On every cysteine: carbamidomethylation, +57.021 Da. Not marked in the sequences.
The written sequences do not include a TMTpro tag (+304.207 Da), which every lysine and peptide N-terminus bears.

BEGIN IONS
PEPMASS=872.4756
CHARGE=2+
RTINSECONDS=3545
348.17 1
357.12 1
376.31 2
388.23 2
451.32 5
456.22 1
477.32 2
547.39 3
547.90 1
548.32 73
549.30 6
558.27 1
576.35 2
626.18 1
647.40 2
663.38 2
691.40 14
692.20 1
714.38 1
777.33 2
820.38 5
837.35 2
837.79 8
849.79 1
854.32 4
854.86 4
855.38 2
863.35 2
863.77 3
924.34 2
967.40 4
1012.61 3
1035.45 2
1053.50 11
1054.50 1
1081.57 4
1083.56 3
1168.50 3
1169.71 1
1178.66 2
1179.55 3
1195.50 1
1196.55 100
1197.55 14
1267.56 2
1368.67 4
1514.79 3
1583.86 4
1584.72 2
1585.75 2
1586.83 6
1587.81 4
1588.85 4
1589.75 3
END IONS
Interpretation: ATVDEFNDPK, almost certain
Calculated monoisotopic mass: 1742.9336 Da
Mass error: +1.7 ppm
Matched intensity: 73%
Backbone bonds with an ion: 8 of 9
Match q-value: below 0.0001
Protein: Transcriptional regulator, TetR family (KY5_2280c, A0A291Q6X3)
Measured neutral mass: 1742.937 Da
Stretches of unproven order: T2-V3
Annotated peaks:
| m/z | ion |
|---|---|
| 451.32 | y1 |
| 924.34 | y5 |
| 1053.50 | y6 |
| 1368.67 | y9 |
| 376.31 | b1 |
| 576.35 | b3 |
| 691.40 | b4 |
| 820.38 | b5 |
| 967.40 | b6 |
| 1081.57 | b7 |
| 1196.55 | b8 |
| 1035.45 | y6-H2O |
| 1178.66 | b8-H2O |
| 1179.55 | b8-NH3 |
| 348.17 | a1 |
| 548.32 | y2 or a3 |
| 1054.50 | y6 13C |
| 1197.55 | b8 13C |

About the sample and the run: This sample is of Streptomyces formicae origin. Digested with trypsin. Fragment spectra were generated by CID and measured on Orbitrap Eclipse. Fragments were measured at unit resolution, so match them within 0.5 m/z.